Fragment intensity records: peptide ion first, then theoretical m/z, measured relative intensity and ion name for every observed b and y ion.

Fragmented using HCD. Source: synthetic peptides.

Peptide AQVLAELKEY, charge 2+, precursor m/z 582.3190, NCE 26
182.081 (130) [y1]
200.103 (1000) [b2]
299.171 (570) [b3]
311.124 (40) [y2]
412.255 (100) [b4]
427.261 (50) [b8^2+]
433.237 (10) [y7^2+]
439.219 (170) [y3]
482.771 (30) [y8^2+]
483.293 (70) [b5]
491.782 (30) [b9^2+]
546.800 (20) [y9^2+]
552.303 (140) [y4]
612.335 (70) [b6]
681.345 (190) [y5]
725.419 (80) [b7]
752.383 (520) [y6]
853.514 (30) [b8]
865.467 (670) [y7]
964.535 (740) [y8]
982.557 (150) [b9]

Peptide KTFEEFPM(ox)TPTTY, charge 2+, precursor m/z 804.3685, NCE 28
182.081 (200) [y1]
230.150 (60) [b2]
283.129 (630) [y2]
377.218 (40) [b3]
384.177 (50) [y3]
440.216 (70) [b7^2+]
481.229 (910) [y4]
506.261 (110) [b4]
513.734 (60) [b8^2+]
564.258 (130) [b9^2+]
582.277 (190) [y5]
612.784 (30) [b10^2+]
635.304 (300) [b5]
663.308 (70) [b11^2+]
713.832 (50) [b12^2+]
729.312 (20) [y6]
782.372 (1000) [b6]
826.365 (550) [y7]
879.425 (60) [b7]
973.434 (100) [y8]
1026.460 (220) [b8]
1127.508 (680) [b9]
1325.608 (140) [b11]

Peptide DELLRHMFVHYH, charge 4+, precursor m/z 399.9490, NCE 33
156.077 (1000) [y1]
228.603 (110) [y3^2+]
245.077 (170) [b2]
278.137 (40) [y4^2+]
319.140 (430) [y2]
324.150 (50) [y7^3+]
351.672 (50) [y5^2+]
376.184 (170) [y8^3+]
381.199 (20) [b9^3+]
382.706 (30) [b6^2+]
413.878 (210) [y9^3+]
417.192 (90) [y6^2+]
451.573 (160) [y10^3+]
456.199 (240) [y3]
485.721 (50) [y7^2+]
555.267 (150) [y4]
563.772 (30) [y8^2+]
620.314 (70) [y9^2+]
627.346 (20) [b5]
702.336 (110) [y5]
764.405 (30) [b6]
833.376 (20) [y6]

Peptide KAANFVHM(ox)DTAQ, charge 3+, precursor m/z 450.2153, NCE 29
147.076 (1000) [y1]
200.139 (30) [b2]
218.114 (80) [y2]
271.176 (30) [b3]
384.711 (110) [b7^2+]
385.219 (80) [b4]
458.229 (120) [b8^2+]
515.742 (380) [b9^2+]
532.288 (50) [b5]
566.266 (520) [b10^2+]
601.785 (260) [b11^2+]
631.356 (60) [b6]
768.415 (100) [b7]

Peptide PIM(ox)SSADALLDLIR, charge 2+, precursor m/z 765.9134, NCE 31
175.119 (190) [y1]
211.144 (580) [b2]
288.203 (70) [y2]
358.180 (560) [b3]
401.287 (310) [y3]
445.212 (80) [b4]
516.314 (190) [y4]
532.244 (50) [b5]
603.281 (10) [b6]
629.398 (210) [y5]
660.845 (130) [y12^2+]
717.387 (70) [y13^2+]
718.308 (80) [b7]
742.482 (210) [y6]
789.345 (40) [b8]
813.519 (480) [y7]
902.429 (50) [b9]
928.546 (510) [y8]
999.583 (560) [y9]
1086.615 (480) [y10]
1130.540 (20) [b11]
1173.647 (1000) [y11]
1320.683 (630) [y12]
1433.767 (60) [y13]

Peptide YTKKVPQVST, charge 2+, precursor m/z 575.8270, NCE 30
120.066 (1000) [y1]
207.098 (360) [y2]
265.118 (290) [b2]
306.166 (50) [y3]
393.213 (70) [b3]
423.248 (310) [b7^2+]
434.225 (30) [y4]
443.771 (140) [y8^2+]
472.782 (630) [b8^2+]
494.295 (160) [y9^2+]
516.298 (540) [b9^2+]
521.308 (110) [b4]
531.277 (480) [y5]
620.377 (450) [b5]
630.346 (50) [y6]
758.441 (80) [y7]
845.488 (190) [b7]
886.536 (160) [y8]
944.556 (220) [b8]

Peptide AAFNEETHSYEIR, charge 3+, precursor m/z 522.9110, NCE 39
143.081 (250) [b2]
175.119 (330) [y1]
288.203 (720) [y2]
402.704 (300) [y6^2+]
417.246 (130) [y3]
453.227 (100) [y7^2+]
517.749 (30) [y8^2+]
580.309 (290) [y4]
582.270 (70) [y9^2+]
639.291 (130) [y10^2+]
667.341 (1000) [y5]
712.826 (30) [y11^2+]
804.400 (520) [y6]
905.448 (420) [y7]
1034.490 (240) [y8]
1163.533 (140) [y9]
1277.576 (50) [y10]

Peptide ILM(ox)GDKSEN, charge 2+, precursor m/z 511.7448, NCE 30
133.061 (220) [y1]
227.175 (480) [b2]
374.211 (120) [b3]
398.661 (130) [y7^2+]
455.203 (590) [y8^2+]
477.230 (50) [y4]
592.257 (60) [y5]
649.279 (650) [y6]
796.314 (1000) [y7]
890.429 (90) [b8]
909.398 (260) [y8]

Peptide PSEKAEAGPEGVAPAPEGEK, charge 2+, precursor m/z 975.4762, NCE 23
333.177 (260) [y3]
442.230 (300) [b4]
513.267 (230) [b5]
559.272 (650) [y5]
642.309 (490) [b6]
713.346 (820) [b7]
727.362 (1000) [y7]
770.368 (400) [b8]
798.399 (740) [y8]
818.912 (170) [y17^2+]
883.434 (130) [y18^2+]
902.423 (620) [b19^2+]
954.489 (370) [y10]
996.463 (300) [b10]
1152.553 (590) [b12]
1180.584 (360) [y12]
1223.590 (630) [b13]
1237.606 (570) [y13]
1391.680 (260) [b15]
1437.686 (130) [y15]
1508.723 (140) [y16]

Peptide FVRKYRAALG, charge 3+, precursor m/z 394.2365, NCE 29
189.123 (60) [y2]
247.144 (20) [b2]
403.245 (20) [b3]
425.756 (60) [b6^2+]
461.275 (150) [b7^2+]
467.783 (110) [y8^2+]
487.299 (30) [y5]
496.793 (1000) [b8^2+]
517.317 (290) [y9^2+]
531.340 (50) [b4]
553.335 (220) [b9^2+]
650.362 (20) [y6]

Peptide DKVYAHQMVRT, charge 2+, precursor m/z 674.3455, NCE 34
120.066 (60) [y1]
244.129 (950) [b2]
276.167 (190) [y2]
343.198 (800) [b3]
375.235 (110) [y3]
386.200 (370) [y6^2+]
421.719 (170) [y7^2+]
503.250 (290) [y8^2+]
506.276 (340) [y4]
552.785 (270) [y9^2+]
577.298 (80) [b5]
614.816 (70) [b10^2+]
616.832 (180) [y10^2+]
634.334 (470) [y5]
714.357 (70) [b6]
771.393 (690) [y6]
842.416 (730) [b7]
973.456 (10) [b8]
1005.493 (1000) [y8]
1104.562 (310) [y9]

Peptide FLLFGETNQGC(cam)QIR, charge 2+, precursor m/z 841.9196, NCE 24
175.119 (190) [y1]
261.160 (860) [b2]
288.203 (90) [y2]
374.244 (560) [b3]
416.262 (90) [y3]
488.735 (10) [y8^2+]
521.312 (100) [b4]
576.292 (90) [y4]
578.334 (30) [b5]
581.767 (70) [y10^2+]
633.314 (380) [y5]
655.301 (480) [y11^2+]
707.376 (80) [b6]
711.843 (670) [y12^2+]
761.372 (180) [y6]
768.385 (50) [y13^2+]
808.424 (50) [b7]
875.415 (310) [y7]
922.467 (20) [b8]
976.463 (490) [y8]
1050.526 (50) [b9]
1105.505 (210) [y9]
1162.527 (1000) [y10]
1309.595 (620) [y11]
1395.636 (20) [b12]
1422.679 (210) [y12]
1508.720 (40) [b13]

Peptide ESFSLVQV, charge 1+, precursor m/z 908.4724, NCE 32
217.082 (306) [b2]
246.145 (1000) [y2]
345.213 (528) [y3]
364.150 (861) [b3]
451.182 (917) [b4]
458.297 (56) [y4]
545.329 (28) [y5]
564.266 (972) [b5]
663.335 (333) [b6]
791.393 (83) [b7]